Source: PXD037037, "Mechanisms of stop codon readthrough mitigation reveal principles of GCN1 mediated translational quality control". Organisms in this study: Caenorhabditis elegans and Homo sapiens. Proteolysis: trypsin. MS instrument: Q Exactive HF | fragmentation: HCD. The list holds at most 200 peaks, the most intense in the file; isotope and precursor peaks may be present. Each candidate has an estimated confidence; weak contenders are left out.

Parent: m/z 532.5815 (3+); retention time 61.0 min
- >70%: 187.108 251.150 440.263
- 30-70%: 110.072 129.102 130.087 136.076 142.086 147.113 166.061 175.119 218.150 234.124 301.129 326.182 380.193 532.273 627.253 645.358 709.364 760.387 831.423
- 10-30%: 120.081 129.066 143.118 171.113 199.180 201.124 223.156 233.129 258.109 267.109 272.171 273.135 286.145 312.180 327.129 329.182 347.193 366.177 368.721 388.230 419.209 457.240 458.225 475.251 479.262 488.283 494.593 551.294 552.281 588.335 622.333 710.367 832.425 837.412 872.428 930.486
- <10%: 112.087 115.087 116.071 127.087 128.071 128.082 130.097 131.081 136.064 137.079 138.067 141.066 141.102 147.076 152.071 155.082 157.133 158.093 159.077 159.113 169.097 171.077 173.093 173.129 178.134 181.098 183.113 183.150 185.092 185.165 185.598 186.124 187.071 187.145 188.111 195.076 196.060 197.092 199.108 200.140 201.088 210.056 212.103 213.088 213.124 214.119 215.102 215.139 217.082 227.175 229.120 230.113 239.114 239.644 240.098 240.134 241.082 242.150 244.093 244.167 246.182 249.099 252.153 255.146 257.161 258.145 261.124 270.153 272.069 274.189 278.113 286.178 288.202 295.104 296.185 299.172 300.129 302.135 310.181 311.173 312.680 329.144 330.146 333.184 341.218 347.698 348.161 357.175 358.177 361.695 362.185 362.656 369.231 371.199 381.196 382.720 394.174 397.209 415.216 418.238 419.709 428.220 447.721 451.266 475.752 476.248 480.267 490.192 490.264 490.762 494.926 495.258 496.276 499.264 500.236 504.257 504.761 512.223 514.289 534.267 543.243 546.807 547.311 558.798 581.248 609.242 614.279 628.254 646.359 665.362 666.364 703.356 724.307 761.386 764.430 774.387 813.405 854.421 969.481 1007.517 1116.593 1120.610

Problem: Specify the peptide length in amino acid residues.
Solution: A total of 13 residues.

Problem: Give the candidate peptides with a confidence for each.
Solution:
* HYPNDPYSAYNVR (99%)

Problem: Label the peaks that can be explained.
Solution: 175.119 -> y1 | 274.189 -> y2 | 388.230 -> y3 | 551.294 -> y4 | 622.333 -> y5 | 709.364 -> y6 | 872.428 -> y7 | 969.481 -> y8 | 301.129 -> b2 | 512.223 -> b4 | 627.253 -> b5 | 724.307 -> b6 | 362.656 -> b6 2+ | 158.093 -> y1-NH3 | 257.161 -> y2-NH3 | 534.267 -> y4-NH3 | 854.421 -> y7-H2O | 609.242 -> b5-H2O | 273.135 -> a2 | 327.129 -> int(PND) | 490.192 -> int(YPND) | 110.072 -> imm(H) | 112.087 -> imm(R-NH3) | 136.076 -> imm(Y) | 137.079 -> imm(Y) 13C | 302.135 -> b2 13C | 628.254 -> b5 13C | 710.367 -> y6 13C